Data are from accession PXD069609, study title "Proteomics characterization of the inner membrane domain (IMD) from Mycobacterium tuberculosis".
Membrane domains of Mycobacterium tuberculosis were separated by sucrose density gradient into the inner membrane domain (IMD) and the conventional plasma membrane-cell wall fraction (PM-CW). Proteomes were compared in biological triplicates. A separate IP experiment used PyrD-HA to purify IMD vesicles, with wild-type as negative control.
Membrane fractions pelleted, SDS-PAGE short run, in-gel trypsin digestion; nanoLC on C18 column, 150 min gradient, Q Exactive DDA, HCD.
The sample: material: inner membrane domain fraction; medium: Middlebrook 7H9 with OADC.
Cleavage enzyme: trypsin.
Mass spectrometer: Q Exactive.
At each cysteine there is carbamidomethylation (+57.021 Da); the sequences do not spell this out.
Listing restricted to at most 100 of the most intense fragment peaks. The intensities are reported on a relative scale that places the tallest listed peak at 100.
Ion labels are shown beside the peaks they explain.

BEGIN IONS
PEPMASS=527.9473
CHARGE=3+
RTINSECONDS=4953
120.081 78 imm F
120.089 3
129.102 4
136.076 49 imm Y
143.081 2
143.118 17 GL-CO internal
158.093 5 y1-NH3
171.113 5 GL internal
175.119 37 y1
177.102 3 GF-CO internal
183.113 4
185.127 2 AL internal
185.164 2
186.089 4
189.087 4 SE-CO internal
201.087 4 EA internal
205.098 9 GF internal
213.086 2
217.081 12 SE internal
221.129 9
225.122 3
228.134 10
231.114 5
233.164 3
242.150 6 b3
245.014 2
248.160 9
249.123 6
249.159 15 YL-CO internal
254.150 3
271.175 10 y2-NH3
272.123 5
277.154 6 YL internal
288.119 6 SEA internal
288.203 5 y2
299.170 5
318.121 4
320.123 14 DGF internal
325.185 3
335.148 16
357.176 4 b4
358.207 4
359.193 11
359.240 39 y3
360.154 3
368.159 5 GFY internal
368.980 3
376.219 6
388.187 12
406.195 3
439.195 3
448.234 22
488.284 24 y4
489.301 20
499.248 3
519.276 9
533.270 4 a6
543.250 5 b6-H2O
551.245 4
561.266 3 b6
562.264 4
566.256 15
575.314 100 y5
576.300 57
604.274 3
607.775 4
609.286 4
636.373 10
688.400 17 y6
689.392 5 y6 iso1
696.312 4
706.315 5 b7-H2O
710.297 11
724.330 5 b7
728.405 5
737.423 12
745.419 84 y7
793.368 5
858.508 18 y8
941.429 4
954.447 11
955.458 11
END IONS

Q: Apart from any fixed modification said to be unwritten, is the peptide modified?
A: Modifications to report: none.

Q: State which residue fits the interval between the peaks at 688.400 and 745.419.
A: Here the gap is 57.019, a match for glycine (G) with its residue mass of 57.021.

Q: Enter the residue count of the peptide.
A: 15 residues long.

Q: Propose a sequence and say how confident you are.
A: AGLDGFYLGLSEALR, probability 99%
Apparently also in the isolation window: LNAAEAFETFLQTK [z=3] - b2 228.134, y2 248.160, b3 299.170, y3 376.219, y4 489.301, b5 499.248, y5 636.373, y6 737.423